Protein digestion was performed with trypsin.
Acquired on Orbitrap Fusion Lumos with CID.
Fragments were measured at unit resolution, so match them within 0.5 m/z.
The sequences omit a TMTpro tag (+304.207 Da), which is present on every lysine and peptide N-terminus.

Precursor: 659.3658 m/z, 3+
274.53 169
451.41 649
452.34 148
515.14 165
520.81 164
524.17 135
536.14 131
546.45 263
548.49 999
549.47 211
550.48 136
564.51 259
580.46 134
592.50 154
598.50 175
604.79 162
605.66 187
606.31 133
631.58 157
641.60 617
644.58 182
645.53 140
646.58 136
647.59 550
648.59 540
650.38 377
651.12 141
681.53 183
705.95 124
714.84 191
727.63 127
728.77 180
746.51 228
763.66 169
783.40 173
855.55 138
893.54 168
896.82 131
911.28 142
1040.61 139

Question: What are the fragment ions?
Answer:
  451.41 y1+ +K
  548.49 y2+ +P
  647.59 b3+ +DLN
  746.51 b4+ +V
  893.54 b5+ +F
  1040.61 b6+ +F
  520.81 b6++
  564.51 b7++ +S
  714.84 b9++ +WD
  763.66 b10++ +P
  705.95 b9-H2O++
  452.34 y1+ isotope
  549.47 y2+ isotope

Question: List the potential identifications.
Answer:
- DLNVFFSWDPK (99%)

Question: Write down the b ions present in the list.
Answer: b3, b4, b5, b6, b7, b9 and b10.